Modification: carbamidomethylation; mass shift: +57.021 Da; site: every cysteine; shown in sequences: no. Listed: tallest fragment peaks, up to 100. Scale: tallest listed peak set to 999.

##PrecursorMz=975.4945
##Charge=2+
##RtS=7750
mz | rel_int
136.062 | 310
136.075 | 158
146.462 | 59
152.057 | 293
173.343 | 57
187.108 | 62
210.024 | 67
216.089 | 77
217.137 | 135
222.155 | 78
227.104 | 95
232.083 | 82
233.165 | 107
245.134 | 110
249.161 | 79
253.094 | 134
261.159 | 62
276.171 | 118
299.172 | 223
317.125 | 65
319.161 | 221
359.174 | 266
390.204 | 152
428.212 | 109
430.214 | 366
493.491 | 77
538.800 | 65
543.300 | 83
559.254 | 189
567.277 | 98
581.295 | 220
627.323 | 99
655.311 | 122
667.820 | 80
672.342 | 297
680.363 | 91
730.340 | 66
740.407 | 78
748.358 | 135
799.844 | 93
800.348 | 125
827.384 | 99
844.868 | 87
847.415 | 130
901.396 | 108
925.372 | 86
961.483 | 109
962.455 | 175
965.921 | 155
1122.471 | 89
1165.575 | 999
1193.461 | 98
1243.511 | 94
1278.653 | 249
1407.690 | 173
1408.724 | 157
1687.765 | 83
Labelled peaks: y3 +DGK (319.161), y5 +YV (581.295), y6 +V (680.363), y11 (1165.575), y12 +I (1278.653), y13 +E (1407.690), b2 +MI (245.134), b3 +N (359.174), b4 +A (430.214), b5 +L (543.300), b6 +E (672.342), y2-17 (187.108), b6-17 (655.311), a2 (217.137), int INA (299.172), int NALE (428.212), imm. Y (136.075)
Call: MINALEIPTEGTVYVDGK
Confidence: near certain, 99%
Modified residues: none
Monoisotopic mass: 1948.9816 Da
Intensity explained: 47%
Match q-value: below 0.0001
Source protein: Amino acid ABC transporter ATP-binding protein (G0Z31_04700, A0AAP7BYH5)
Position in protein: 46-63

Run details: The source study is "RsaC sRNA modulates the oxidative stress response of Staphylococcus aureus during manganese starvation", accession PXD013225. Sampled organism(s): Staphylococcus aureus. Recorded for this sample: material: cytoplasmic proteins; method: label-free nanoLC-MS/MS. Proteins were cut into peptides with trypsin.